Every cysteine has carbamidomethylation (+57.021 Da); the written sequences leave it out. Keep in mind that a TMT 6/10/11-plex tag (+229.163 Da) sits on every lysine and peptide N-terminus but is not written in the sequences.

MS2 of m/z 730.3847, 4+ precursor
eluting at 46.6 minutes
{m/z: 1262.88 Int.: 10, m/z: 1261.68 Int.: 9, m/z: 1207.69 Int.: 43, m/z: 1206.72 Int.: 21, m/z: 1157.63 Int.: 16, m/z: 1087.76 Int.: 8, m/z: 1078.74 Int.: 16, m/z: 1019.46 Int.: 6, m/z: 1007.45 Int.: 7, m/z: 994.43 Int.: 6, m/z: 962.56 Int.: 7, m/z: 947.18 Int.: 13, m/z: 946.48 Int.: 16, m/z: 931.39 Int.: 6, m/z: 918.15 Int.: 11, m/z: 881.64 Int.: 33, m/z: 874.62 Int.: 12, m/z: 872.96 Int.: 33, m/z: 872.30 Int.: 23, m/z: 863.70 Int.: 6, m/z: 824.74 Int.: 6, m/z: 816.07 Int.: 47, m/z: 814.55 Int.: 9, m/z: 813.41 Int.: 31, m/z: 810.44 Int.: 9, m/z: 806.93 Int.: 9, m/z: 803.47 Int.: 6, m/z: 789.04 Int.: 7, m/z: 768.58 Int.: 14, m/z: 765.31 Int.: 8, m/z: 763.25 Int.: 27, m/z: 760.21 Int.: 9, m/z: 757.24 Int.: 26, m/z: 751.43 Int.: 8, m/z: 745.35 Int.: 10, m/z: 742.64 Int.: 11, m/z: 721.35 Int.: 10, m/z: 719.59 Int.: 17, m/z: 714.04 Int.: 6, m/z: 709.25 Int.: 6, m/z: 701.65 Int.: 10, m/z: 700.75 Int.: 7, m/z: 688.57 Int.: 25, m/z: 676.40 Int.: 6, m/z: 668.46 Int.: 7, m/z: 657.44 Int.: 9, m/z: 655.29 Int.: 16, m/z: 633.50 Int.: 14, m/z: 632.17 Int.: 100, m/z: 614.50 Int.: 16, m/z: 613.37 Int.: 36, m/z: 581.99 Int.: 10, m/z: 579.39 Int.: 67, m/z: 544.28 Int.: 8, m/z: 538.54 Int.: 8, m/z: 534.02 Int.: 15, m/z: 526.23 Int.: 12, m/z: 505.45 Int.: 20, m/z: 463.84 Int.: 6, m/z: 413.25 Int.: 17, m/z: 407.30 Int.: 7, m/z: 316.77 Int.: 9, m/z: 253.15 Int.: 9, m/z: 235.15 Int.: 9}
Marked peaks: y5^2 = 316.77; b7^2 = 463.84; y10^2 = 579.39; y5 = 632.17; b4 = 655.29; y12^2 = 709.25; b13-H2O^2 = 742.64; y6 = 745.35; y13^2 = 760.21; b5 = 768.58; y14^2 = 810.44; b14-H2O^2 = 816.07; y15^2 or y7 = 874.62; b15^2 = 881.64; y16^2 = 918.15; y8 = 931.39; y17^2 = 946.48; b17^2 = 994.43; b19-H2O^2 = 1078.74; b19^2 = 1087.76; y10 = 1157.63
Suggested sequence: NVLVIGTTGSQTTFLPEGELPECAR [99%]
Modified residues: only the fixed ones | Elemental formula: C124[13C]4H209N32[15N]O42S | Precursor mass error: +1.3 ppm | Intensity explained: 42% | Backbone bonds with an ion: 12 of 24 | Observed mass: 2917.510 Da | Stretches of unproven order: N1-V4, G6-T7, S10-Q11, F14-L15, P16-E17, G18-E19, P21-R25

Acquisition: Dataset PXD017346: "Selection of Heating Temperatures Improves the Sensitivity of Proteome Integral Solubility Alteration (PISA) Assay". The sample is from Homo sapiens. The digest was prepared with trypsin. Acquired on Orbitrap Fusion with CID. Fragment tolerance: 0.5 m/z.